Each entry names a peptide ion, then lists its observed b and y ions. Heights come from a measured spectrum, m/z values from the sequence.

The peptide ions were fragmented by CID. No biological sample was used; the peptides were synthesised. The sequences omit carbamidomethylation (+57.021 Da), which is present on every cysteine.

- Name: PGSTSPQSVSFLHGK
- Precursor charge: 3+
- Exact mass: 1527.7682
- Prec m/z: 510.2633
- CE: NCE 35
M/Z;int;Annotation
688.38;1.000;y6
716.36;0.320;y14^2
874.48;0.250;y8
550.30;0.200;y10^2
601.35;0.180;y5
394.23;0.170;y7^2
430.19;0.160;b5
787.45;0.150;y7
437.74;0.140;y8^2
655.30;0.140;b7
663.33;0.130;b13^2
454.28;0.120;y4
344.69;0.110;y6^2
341.19;0.100;y3
742.34;0.090;b8
204.13;0.080;y2
644.34;0.060;y12^2
593.81;0.050;y11^2
691.84;0.040;b14^2
527.25;0.030;b6
841.41;0.030;b9
155.08;0.020;b2
242.11;0.020;b3
301.18;0.020;y5^2
343.16;0.020;b4
501.77;0.020;y9^2
1075.51;0.020;b11
227.64;0.010;y4^2
1099.59;0.010;y10
1188.59;0.010;b12

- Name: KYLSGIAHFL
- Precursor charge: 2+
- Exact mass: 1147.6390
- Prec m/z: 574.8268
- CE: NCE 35
M/Z;int;Annotation
509.28;1.000;b9^2
435.75;0.780;b8^2
870.48;0.490;b8
1020.55;0.440;y9
857.49;0.370;y8
744.40;0.300;y7
733.42;0.270;b7
487.27;0.230;y4
279.17;0.220;y2
662.39;0.160;b6
416.23;0.150;y3
657.37;0.120;y6
405.25;0.090;b3
292.17;0.060;b2
492.28;0.050;b4
275.16;0.040;b5^2
600.35;0.030;y5
549.30;0.020;b5

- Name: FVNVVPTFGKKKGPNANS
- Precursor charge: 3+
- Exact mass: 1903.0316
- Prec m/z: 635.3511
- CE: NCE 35
M/Z;int;Annotation
829.45;1.000;y16^2
722.90;0.260;y14^2
673.36;0.170;y13^2
772.43;0.130;y15^2
247.14;0.040;b2
361.19;0.040;b3
460.26;0.030;b4
878.99;0.030;y17^2
559.32;0.020;b5

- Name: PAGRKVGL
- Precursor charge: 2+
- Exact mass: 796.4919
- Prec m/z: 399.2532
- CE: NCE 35
M/Z;int;Annotation
382.22;1.000;b4
629.41;0.933;y6
700.45;0.767;y7
305.20;0.667;b6^2
333.71;0.633;b7^2
350.73;0.633;y7^2
510.31;0.300;b5
609.38;0.267;b6
169.10;0.167;b2
286.70;0.167;y5^2
189.12;0.133;y2
255.66;0.133;b5^2
315.21;0.133;y6^2
416.29;0.133;y4
132.10;0.067;y1
288.19;0.067;y3
208.65;0.033;y4^2
666.40;0.033;b7

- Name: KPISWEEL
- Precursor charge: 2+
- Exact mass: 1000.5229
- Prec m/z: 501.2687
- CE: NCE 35
M/Z;int;Annotation
870.44;1.000;b7
741.39;0.750;b6
435.72;0.550;b7^2
339.24;0.360;b3
612.35;0.280;b5
426.27;0.210;b4
663.30;0.160;y5
261.14;0.110;y2
226.15;0.090;b2
390.19;0.080;y3
576.27;0.060;y4
776.38;0.060;y6
371.20;0.050;b6^2